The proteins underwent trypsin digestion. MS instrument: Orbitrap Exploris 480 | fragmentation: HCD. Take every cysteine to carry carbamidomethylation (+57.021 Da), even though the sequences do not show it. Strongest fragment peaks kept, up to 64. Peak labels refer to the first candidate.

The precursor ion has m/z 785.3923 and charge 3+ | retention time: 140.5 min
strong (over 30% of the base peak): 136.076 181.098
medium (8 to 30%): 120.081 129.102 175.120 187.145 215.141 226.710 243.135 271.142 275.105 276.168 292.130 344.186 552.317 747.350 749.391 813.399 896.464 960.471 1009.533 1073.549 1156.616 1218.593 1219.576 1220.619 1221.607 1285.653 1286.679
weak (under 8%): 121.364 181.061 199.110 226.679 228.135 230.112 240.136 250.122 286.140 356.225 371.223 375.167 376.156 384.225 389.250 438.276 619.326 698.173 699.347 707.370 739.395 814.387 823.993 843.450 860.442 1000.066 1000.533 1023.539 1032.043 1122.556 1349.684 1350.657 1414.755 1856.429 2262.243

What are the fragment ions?
175.120 = y1, 276.168 = y2, 389.250 = y3, 552.317 = y4, 699.347 = y5, 813.399 = y6, 960.471 = y7, 1073.549 = y8, 1220.619 = y9, 860.442 = y13++, 1032.043 = y16++, 292.130 = b2, 896.464 = y7-CH4SO, 1156.616 = y9-CH4SO, 275.105 = b2-NH3, 375.167 = b3-H2O, 376.156 = b3-NH3, 187.145 = internal TL-CO, 215.141 = internal TL, 230.112 = internal QT, 243.135 = internal LE, 344.186 = internal TLE, 120.081 = imm F, 136.076 = imm Y

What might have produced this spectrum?
YQTLELEKEFLFNM[Oxidation]YLTR
Conf.: high

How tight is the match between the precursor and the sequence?
Computed m/z 785.3961, giving -4.8 ppm error.

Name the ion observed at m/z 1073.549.
The ion y8 gives the peak at m/z 1073.549; it corresponds to the last 8 residues (LFNMYLTR), charge 1+.

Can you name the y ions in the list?
y1, y2, y3, y4, y5, y6, y7, y8, y9, y13 and y16.